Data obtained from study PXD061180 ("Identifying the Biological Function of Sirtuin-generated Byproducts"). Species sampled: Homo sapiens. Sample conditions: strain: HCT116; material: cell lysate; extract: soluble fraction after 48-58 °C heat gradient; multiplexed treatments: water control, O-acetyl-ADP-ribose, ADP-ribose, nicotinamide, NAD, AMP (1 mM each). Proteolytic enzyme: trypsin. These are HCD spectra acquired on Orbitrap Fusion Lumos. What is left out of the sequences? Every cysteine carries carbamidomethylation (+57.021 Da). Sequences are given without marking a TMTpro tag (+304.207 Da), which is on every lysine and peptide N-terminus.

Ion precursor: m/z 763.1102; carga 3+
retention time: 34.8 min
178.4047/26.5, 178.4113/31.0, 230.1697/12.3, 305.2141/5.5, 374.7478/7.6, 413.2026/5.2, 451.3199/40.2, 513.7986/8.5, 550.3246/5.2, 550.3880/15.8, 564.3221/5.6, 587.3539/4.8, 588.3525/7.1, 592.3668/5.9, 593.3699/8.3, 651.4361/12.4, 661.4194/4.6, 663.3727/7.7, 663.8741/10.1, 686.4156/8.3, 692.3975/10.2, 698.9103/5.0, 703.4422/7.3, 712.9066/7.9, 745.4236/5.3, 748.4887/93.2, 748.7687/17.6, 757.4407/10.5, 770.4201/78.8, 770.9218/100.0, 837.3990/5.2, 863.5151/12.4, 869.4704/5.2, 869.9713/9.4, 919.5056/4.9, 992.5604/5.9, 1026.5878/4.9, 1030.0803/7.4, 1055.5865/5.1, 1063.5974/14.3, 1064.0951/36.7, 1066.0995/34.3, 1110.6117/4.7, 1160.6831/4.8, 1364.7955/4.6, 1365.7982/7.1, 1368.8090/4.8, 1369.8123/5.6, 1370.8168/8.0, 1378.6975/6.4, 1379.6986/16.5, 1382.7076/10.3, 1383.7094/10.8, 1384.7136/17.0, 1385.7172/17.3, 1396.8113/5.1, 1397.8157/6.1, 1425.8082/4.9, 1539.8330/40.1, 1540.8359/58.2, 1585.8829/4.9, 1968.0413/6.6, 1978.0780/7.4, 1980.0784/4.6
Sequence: LERPPETPTVDPTVK, probability 99%
Modified residues: only the fixed ones | Chemical formula: C90[13C]14H173N21[15N]4O31 | Calculated monoisotopic mass: 2286.3080 Da | Matched intensity: 58% | Bonds covered: 9 of 14 | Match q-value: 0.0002 | Taxon: Homo sapiens | Measured neutral mass: 2286.309 Da | Order not shown by the fragments: L1-R3, P4-E6, P8-T9
Fragment ions: 770.9218 [b11++ M+1]; 748.4887 [y4]; 770.4201 [b11++]; 1540.8359 [b11 M+1]; 451.3199 [y1]; 1539.8330 [b11]; 550.3880 [y2]; 651.4361 [y3]; 863.5151 [y5]; 757.4407 [p-NH3+++]; 663.8741 [b9++ M+1]; 869.9713 [b13++ M+1]; 513.7986 [b6++]; 686.4156 [b3-NH3]; 712.9066 [b10++]; 663.3727 [b9++]; 374.7478 [y4++]; 703.4422 [b3]; 564.3221 [b7++]; 305.2141 [tag ion]; 413.2026 [internal PTVD]; 869.4704 [b13++]; 1026.5878 [b6]; 1160.6831 [y8]; 1110.6117 [b7-NH3]